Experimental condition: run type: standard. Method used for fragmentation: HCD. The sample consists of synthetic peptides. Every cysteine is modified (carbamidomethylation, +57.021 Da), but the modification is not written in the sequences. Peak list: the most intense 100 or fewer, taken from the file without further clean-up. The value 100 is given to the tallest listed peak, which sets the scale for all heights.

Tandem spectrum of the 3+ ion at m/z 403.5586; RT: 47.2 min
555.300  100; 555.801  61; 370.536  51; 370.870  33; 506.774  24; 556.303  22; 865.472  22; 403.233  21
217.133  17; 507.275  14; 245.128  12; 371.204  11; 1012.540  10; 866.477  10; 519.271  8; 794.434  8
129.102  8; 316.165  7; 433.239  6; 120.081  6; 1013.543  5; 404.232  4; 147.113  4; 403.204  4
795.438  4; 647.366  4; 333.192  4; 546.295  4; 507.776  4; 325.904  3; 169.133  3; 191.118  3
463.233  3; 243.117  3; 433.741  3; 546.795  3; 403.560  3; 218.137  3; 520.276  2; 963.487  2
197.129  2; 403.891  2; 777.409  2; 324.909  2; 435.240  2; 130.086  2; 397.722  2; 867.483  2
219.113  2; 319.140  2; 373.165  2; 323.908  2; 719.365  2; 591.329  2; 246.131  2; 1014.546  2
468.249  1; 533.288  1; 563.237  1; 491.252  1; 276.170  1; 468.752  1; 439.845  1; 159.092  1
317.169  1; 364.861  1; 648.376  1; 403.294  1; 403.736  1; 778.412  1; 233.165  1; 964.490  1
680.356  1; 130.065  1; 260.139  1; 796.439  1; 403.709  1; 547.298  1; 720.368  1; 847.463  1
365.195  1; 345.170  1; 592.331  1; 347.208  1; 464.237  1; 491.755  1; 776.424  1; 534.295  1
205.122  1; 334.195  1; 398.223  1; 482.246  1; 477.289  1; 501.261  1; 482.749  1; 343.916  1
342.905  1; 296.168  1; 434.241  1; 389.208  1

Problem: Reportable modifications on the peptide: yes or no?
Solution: Negative.

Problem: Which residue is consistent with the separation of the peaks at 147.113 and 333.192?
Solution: Difference 186.079, in line with tryptophan (W) (residue mass 186.079).

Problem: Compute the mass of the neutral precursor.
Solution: From (m/z − 1.00728) × 3 we get 1207.654 Da.

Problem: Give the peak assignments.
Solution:
  147.113 y1 +K
  333.192 y2 +W
  519.271 y3 +W
  260.139 y3++
  647.366 y4 +K
  794.434 y5 +F
  397.722 y5++
  865.472 y6 +A
  433.239 y6++
  1012.540 y7 +F
  506.774 y7++
  555.300 y8++ +P
  370.536 y8+++
  197.129 b2 +VP
  129.102 y1-H2O
  130.086 y1-NH3
  316.165 y2-NH3
  501.261 y3-H2O
  777.409 y5-NH3
  389.208 y5-NH3++
  169.133 a2
  403.560 parent+++
  191.118 internal FA-CO
  217.133 internal PF-CO
  219.113 internal FA
  245.128 internal PF
  276.170 internal FK
  345.170 internal WW-CO
  347.208 internal AFK
  373.165 internal WW
  463.233 internal PFAF
  533.288 internal AFKW
  591.329 internal PFAFK
  120.081 imm. F
  159.092 imm. W
  218.137 internal PF-CO isotope
  246.131 internal PF isotope
  317.169 y2-NH3 isotope
  334.195 y2 isotope
  370.870 y8+++ isotope
  371.204 y8+++ 2nd isotope
  398.223 y5++ isotope
  403.891 parent+++ isotope
  433.741 y6++ isotope
  434.241 y6++ 2nd isotope
  464.237 internal PFAF isotope
  507.275 y7++ isotope
  507.776 y7++ 2nd isotope
  520.276 y3 isotope
  534.295 internal AFKW isotope
  555.801 y8++ isotope
  556.303 y8++ 2nd isotope
  592.331 internal PFAFK isotope
  778.412 y5-NH3 isotope
  795.438 y5 isotope
  796.439 y5 2nd isotope
  866.477 y6 isotope
  867.483 y6 2nd isotope
  1013.543 y7 isotope
  1014.546 y7 2nd isotope

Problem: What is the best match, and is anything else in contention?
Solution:
* VPFAFKWWK, probability 99%